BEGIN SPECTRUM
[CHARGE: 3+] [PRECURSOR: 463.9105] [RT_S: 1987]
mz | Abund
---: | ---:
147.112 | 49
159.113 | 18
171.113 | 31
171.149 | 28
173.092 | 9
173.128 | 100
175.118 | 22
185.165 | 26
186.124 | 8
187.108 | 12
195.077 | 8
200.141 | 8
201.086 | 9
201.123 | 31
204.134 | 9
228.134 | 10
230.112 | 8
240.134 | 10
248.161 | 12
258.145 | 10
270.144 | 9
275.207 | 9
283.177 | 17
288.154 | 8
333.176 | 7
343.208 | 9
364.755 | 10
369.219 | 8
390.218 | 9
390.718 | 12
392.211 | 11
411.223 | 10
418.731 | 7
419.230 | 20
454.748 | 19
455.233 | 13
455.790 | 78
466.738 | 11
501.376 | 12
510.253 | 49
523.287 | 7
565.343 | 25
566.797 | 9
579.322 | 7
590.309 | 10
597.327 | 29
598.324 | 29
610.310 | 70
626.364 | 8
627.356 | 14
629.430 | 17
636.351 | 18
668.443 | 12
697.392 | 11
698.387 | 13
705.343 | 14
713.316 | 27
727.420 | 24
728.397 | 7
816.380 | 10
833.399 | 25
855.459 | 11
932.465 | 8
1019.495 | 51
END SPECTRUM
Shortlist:
- AVSISVQDKEGEK: 98%
PTMs: none
Formula: C58H100N16O23
Calculated monoisotopic mass: 1388.7147 Da
Bond coverage: 9 of 12
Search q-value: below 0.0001
Observed mass: 1388.710 Da
Identified fragments:
* 147.112 = y1
* 171.113 = b2
* 240.134 = b3-H2O
* 258.145 = b3
* 270.144 = int. SIS-H2O
* 288.154 = int. SIS
* 333.176 = y3
* 466.738 = y8++
* 510.253 = y9++
* 566.797 = y10++
* 590.309 = y5
* 610.310 = y11++
* 705.343 = y6
* 816.380 = y7-NH3
* 833.399 = y7
* 932.465 = y8
* 1019.495 = y9

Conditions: The sample was obtained from Cricetulus griseus. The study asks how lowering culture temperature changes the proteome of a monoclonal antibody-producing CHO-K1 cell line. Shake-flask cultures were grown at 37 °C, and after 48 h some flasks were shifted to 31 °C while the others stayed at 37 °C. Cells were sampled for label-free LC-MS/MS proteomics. Sample conditions: strain: CHO-K1 (monoclonal antibody producing); material: cells; medium: SFM-II; treatment: temperature shift to 31 °C. Enzyme: trypsin. Measured on Orbitrap Eclipse (HCD).